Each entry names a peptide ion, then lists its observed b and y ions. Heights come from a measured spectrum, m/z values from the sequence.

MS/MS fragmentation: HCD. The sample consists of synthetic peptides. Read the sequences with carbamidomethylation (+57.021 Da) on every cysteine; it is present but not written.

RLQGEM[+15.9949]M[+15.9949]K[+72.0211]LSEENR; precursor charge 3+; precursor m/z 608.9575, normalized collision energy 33
634.279 (100) "y5+"
747.363 (54) "y6+"
584.315 (17) "b5+"
547.247 (15) "y4+"
947.479 (14) "y7+"
398.251 (13) "b3+"
731.350 (12) "b6+"
289.162 (11) "y2+"
878.386 (11) "b7+"
418.204 (10) "y3+"
175.119 (10) "y1+"
1078.502 (9) "b8+"
366.179 (4) "b6++"
270.192 (3) "b2+"
455.272 (3) "b4+"
539.755 (2) "b8++"
1094.515 (2) "y8+"
547.761 (2) "y8++"
1191.586 (1) "b9+"
292.661 (1) "b5++"
317.643 (1) "y5++"
596.297 (1) "b9++"
439.697 (1) "b7++"

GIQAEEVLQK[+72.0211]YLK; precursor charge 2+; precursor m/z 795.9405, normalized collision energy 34
864.519 (100) "y6+"
299.171 (96) "b3+"
1221.672 (87) "y9+"
1292.710 (81) "y10+"
623.376 (73) "y4+"
171.113 (66) "b2+"
751.435 (59) "y5+"
963.587 (54) "y7+"
147.113 (53) "y1+"
1092.630 (49) "y8+"
423.260 (44) "y3+"
260.197 (30) "y2+"
370.208 (27) "b4+"
1168.621 (10) "b10+"

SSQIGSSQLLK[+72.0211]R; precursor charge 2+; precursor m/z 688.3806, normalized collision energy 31
960.547 (100) "y8+"
175.119 (83) "y1+"
1073.631 (35) "y9+"
303.130 (22) "b3+"
816.494 (11) "y6+"
416.214 (11) "b4+"
175.071 (11) "b2+"
473.235 (10) "b5+"
601.403 (10) "y4+"
488.319 (10) "y3+"
903.526 (7) "y7+"
375.235 (4) "y2+"
560.267 (4) "b6+"
729.462 (3) "y5+"
647.299 (2) "b7+"
1201.690 (1) "y10+"
775.358 (1) "b8+"

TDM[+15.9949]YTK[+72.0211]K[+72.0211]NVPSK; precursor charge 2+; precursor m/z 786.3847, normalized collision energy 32
331.198 (100) "y3+"
744.425 (20) "y6+"
147.113 (17) "y1+"
1208.652 (17) "y9+"
364.117 (17) "b3+"
944.541 (16) "y7+"
1045.589 (16) "y8+"
234.145 (14) "y2+"
430.266 (14) "y4+"
544.309 (10) "y5+"
1241.572 (7) "b9+"
217.082 (6) "b2+"
828.344 (4) "b6+"
1028.460 (3) "b7+"
527.181 (3) "b4+"
628.228 (1) "b5+"
1142.503 (1) "b8+"
621.290 (1) "b9++"
669.816 (1) "b10++"

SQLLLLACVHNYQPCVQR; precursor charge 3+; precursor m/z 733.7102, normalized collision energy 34
216.098 (100) "b2+"
329.182 (46) "b3+"
659.329 (46) "y5+"
1201.553 (42) "y9+"
1064.494 (40) "y8+"
950.451 (21) "y7+"
766.348 (20) "y12++"
175.119 (20) "y1+"
879.432 (19) "y14++"
822.890 (19) "y13++"
935.974 (15) "y15++"
601.280 (14) "y9++"
787.388 (14) "y6+"
1300.621 (9) "y10+"
1460.652 (9) "y11+"
992.516 (9) "y16++"
442.266 (9) "b4+"
730.830 (8) "y11++"
1531.689 (8) "y12+"
303.178 (5) "y2+"
562.277 (4) "y4+"
555.350 (3) "b5+"
650.814 (3) "y10++"
1644.773 (3) "y13+"
402.246 (3) "y3+"
330.168 (2) "y5++"